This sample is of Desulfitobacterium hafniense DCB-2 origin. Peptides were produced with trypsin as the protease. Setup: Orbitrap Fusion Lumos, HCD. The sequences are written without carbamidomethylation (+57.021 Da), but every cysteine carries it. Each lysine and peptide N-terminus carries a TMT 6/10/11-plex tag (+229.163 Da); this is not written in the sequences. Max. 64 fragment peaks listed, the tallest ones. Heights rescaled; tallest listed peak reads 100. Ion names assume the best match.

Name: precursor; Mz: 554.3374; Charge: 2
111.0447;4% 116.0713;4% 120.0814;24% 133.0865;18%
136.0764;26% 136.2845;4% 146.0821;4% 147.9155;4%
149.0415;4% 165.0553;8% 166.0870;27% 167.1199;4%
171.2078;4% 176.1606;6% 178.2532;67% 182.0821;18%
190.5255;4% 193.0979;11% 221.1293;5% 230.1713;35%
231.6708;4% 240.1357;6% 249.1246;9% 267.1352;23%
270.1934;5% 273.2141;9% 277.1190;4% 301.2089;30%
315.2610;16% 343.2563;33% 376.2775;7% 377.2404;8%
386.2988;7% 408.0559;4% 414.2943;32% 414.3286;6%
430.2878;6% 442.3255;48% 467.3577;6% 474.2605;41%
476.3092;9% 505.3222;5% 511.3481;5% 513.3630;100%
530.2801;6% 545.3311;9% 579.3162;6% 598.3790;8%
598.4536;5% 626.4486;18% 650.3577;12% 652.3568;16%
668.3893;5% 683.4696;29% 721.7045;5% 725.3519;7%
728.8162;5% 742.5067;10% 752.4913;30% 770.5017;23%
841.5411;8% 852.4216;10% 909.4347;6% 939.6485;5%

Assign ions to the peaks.
y1 +F 166.0870; y2 +T 267.1352; b1 +L 343.2563; b2 +V 442.3255; b3 +A 513.3630; b4 +I 626.4486; b5 +G 683.4696; b6 +S 770.5017; b7 +A 841.5411; y2-18 249.1246; b6-18 752.4913; a1 315.2610; a2 414.3286; a4 598.4536; a6 742.5067; prec-18(2+) 545.3311; imm F 120.0814; whole tag 230.1713

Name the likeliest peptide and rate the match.
* LVAIGSATF | 0.99